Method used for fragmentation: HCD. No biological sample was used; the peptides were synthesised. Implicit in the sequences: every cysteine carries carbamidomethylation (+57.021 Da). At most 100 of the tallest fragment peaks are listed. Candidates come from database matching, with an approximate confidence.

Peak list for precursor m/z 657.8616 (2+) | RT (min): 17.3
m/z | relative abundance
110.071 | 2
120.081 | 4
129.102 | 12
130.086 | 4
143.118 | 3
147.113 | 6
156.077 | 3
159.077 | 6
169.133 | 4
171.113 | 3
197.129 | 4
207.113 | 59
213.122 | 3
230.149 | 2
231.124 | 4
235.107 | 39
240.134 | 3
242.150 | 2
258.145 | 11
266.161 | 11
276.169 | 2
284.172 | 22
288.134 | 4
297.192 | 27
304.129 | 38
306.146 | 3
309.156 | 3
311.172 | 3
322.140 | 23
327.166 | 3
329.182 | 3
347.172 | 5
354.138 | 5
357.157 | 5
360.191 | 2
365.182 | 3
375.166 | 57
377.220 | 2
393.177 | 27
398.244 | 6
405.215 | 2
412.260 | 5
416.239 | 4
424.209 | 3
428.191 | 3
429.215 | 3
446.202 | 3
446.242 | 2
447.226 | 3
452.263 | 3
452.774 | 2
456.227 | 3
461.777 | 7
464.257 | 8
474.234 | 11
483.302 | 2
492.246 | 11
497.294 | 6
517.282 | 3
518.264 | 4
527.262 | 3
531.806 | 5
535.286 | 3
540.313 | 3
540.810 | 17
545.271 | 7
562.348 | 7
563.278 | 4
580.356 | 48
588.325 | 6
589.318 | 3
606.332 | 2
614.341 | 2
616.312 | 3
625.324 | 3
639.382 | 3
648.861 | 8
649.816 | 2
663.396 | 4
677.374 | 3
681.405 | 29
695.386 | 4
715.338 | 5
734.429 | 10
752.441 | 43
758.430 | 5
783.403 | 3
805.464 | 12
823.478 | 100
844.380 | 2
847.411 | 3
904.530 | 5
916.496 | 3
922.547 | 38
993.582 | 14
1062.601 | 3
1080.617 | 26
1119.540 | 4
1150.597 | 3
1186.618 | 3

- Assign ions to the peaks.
  y8 823.478 | a2 207.113 | b4-H2O 375.166 | y5 580.356 | y7 752.441 | b2 235.107 | y9 922.547 | b3-H2O 304.129 | y6 681.405 | internal PAK 297.192 | b4 393.177 | y11 1080.617 | b3 322.140 | y2 284.172 | y11²⁺ 540.810 | y10 993.582 | y1-H2O 129.102 | y8-H2O 805.464 | b5-H2O 474.234 | y2-H2O 266.161 | b5 492.246 | internal SAV 258.145 | y7-H2O 734.429 | prec-H2O²⁺ 648.861 | y9²⁺ 461.777 | b6-H2O 545.271 | y1 147.113 | internal SA 159.077 | y10²⁺ 497.294 | y9-H2O 904.530 | y11-H2O²⁺ 531.806 | imm. F 120.081 | b6 563.278 | internal FSA-H2O 288.134 | y1-NH3 130.086 | y6-H2O 663.396 | internal AV 171.113 | internal SAV-H2O 240.134 | b12-H2O 1150.597 | b7-H2O 616.312 | internal SAVA 329.182 | internal AV-CO 143.118 | y11-H2O 1062.601 | internal FSA 306.146 | a4 365.182 | a6 535.286 | internal FSAV 405.215 | imm. H 110.071 | y9-H2O²⁺ 452.774 | internal AVA 242.150 | y12²⁺ 614.341 | y4 483.302

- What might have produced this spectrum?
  {"SFSAVAATPAKHK": "very strong, 99%"}

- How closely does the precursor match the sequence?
  Theoretical m/z = 657.8619, thus error = -0.4 ppm.